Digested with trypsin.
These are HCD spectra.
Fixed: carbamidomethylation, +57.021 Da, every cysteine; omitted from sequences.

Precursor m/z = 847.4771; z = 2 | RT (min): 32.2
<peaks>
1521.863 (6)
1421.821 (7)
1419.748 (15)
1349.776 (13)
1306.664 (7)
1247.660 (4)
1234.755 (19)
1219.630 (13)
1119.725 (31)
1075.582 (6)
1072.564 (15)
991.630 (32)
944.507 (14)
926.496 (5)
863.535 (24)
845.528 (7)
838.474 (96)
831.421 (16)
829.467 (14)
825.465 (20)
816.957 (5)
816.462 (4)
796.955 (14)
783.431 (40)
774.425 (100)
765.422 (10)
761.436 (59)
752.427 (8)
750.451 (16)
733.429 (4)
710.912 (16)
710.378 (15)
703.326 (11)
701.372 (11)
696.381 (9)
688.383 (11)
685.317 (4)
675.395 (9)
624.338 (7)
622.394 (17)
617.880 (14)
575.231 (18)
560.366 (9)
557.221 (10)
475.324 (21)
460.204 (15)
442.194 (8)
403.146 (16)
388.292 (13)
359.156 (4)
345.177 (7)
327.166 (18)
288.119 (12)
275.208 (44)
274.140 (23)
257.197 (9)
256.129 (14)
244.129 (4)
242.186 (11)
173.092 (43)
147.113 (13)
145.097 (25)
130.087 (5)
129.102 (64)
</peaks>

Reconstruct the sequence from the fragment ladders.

Neutral mass 1692.940 Da (precursor m/z 847.4771, 2+).

y series from the C-terminal end, starting value H2O + H+ (19.018):
y1 147.113: +128.095 = K
y2 275.208: +128.095 = K
y3 388.292: +113.084 = L/I
y4 475.324: +87.032 = S
y5 622.394: +147.070 = F
y6 750.451: +128.057 = Q
y7 863.535: +113.084 = L/I
y8 991.630: +128.095 = K
y9 1119.725: +128.095 = K
y10 1234.755: +115.030 = D
y11 1349.776: +115.021 = D
y13 1521.863: +172.087 = a gap consistent with A + T
MH+ minus the last y ion: 172.08 = a gap consistent with A + T

Series: b; read from: N-terminus; start: a proton (1.007):
b2 173.092: +172.085 = a gap consistent with A + T
b3 274.140: +101.048 = T
b4 345.177: +71.037 = A
b5 460.204: +115.027 = D
b6 575.231: +115.027 = D
b7 703.326: +128.095 = K
b8 831.421: +128.095 = K
b9 944.507: +113.086 = L/I
b10 1072.564: +128.057 = Q
b11 1219.630: +147.066 = F
b12 1306.664: +87.034 = S
b13 1419.748: +113.084 = L/I
How far from the last b ion to MH+ minus water? 256.19 = a mass that would fit K + K

Result: <172.085>TADDKKLQFSLKK, incomplete where a mass is shown. L = Leu or Ile.

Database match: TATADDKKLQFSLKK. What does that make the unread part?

Gap 172.085 -> TA (172.085)
Peptide mass: 1692.941 Da (calculated).

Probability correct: 0.99
Fragment annotation: 129.102 is y1-H2O+, 130.087 is y1-NH3+, 145.097 is a2+, 147.113 is y1+, 173.092 is b2+, 242.186 is int(KL), 244.129 is int(DK), 256.129 is b3-H2O+, 257.197 is y2-H2O+, 274.140 is b3+, 275.208 is y2+, 288.119 is int(TAD), 327.166 is b4-H2O+, 345.177 is b4+, 359.156 is int(DDK), 388.292 is y3+, 403.146 is int(TADD), 442.194 is b5-H2O+, 460.204 is b5+, 475.324 is y4+, 557.221 is b6-H2O+, 560.366 is y9++, 575.231 is b6+, 617.880 is y10++, 622.394 is y5+, 675.395 is y11++, 685.317 is b7-H2O+, 701.372 is b13-H2O++, 703.326 is b7+, 710.378 is b13++, 710.912 is y12++, 733.429 is y6-NH3+, 750.451 is y6+, 752.427 is y13-H2O++, 761.436 is y13++, 765.422 is b14-H2O++, 774.425 is b14++, 796.955 is y14++, 831.421 is b8+, 838.474 is precursor-H2O++, 845.528 is y7-H2O+, 863.535 is y7+, 926.496 is b9-H2O+, 944.507 is b9+, 991.630 is y8+, 1072.564 is b10+, 1119.725 is y9+, 1219.630 is b11+, 1234.755 is y10+, 1306.664 is b12+, 1349.776 is y11+, 1419.748 is b13+, 1521.863 is y13+